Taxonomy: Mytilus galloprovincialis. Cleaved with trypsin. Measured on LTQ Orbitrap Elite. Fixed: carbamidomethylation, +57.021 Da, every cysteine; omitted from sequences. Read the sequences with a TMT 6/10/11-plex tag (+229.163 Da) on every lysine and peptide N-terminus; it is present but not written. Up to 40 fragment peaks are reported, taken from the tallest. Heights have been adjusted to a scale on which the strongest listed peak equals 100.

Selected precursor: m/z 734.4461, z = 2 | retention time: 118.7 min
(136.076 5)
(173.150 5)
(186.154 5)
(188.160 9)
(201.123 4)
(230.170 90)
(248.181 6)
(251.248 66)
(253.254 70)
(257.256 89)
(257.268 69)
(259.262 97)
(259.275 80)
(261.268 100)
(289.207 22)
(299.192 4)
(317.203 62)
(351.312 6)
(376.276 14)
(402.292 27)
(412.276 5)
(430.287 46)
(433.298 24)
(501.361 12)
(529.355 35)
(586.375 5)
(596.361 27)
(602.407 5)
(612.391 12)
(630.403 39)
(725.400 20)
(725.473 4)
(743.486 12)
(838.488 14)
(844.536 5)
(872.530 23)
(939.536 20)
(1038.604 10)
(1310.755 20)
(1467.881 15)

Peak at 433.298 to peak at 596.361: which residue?
The residue mass of tyrosine (Y) is 163.063, which matches the gap of 163.063.

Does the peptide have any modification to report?
The answer is no.

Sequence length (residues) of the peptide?
Residue count: 9.

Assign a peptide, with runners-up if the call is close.
SIVTLEYGK (prob. 0.99)

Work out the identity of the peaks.
immonium Y = 136.076; tag ion = 230.170; a1 = 289.207; b1 = 317.203; y1 = 376.276; a2 = 402.292; b2-H2O = 412.276; b2 = 430.287; y2 = 433.298; a3 = 501.361; b3 = 529.355; y3 = 596.361; a4 = 602.407; b4-H2O = 612.391; b4 = 630.403; y4 = 725.400; b5-H2O = 725.473; b5 = 743.486; y5 = 838.488; a6 = 844.536; b6 = 872.530; y6 = 939.536; y7 = 1038.604; precursor = 1467.881

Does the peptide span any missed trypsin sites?
The peptide contains none.

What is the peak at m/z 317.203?
The peak at m/z 317.203 comes from b1, that is, the first residue (S), charge 1+.

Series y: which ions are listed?
y1, y2, y3, y4, y5, y6 and y7.

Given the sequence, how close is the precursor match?
The theoretical value, m/z 734.4448, yields a relative error of +1.8 ppm.